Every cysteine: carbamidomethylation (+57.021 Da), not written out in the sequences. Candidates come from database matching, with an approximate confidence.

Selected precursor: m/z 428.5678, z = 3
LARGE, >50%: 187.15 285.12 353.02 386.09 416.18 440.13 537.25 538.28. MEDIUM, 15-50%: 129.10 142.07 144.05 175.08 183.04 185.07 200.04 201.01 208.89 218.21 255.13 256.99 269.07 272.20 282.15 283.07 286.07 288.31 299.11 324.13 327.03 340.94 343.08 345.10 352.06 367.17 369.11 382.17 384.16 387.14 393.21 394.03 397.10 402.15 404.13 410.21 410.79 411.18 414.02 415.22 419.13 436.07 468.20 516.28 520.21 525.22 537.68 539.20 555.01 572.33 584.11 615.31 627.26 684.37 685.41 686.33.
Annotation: 175.08: y1 +R | 272.20: y2 +P | 440.13: y4 +PA | 537.25: y5 +P | 684.37: y6 +F | 411.18: y7++ +H | 187.15: a2 | 343.08: y3 or y6++
Best candidate: TLTFHFPPAPR
Match confidence: 99%
Other possibilities: none close
Formula: C62H90N16O14
Monoisotopic mass: 1282.6822 Da
Error: -0.5 ppm
Cleavages seen: 6 of 10
From protein: ABC transporter related (Tery_3394, Q10Z29)
Position in protein: 309-319
Species: Trichodesmium erythraeum
Neutral mass: 1282.682 Da
Residues the ladder does not order: T1-F4, P8-A9

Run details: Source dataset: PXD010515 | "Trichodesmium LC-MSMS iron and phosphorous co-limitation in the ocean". The sample originates from Trichodesmium erythraeum IMS101. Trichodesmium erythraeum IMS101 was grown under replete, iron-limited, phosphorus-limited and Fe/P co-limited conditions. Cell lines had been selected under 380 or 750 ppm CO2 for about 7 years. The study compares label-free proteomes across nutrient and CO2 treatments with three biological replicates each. Conditions of this sample: strain: IMS101. The protein sample was treated with trypsin for digestion. What were the spectra measured on? Orbitrap Fusion. The fragment scans are low resolution (about ±0.5 m/z).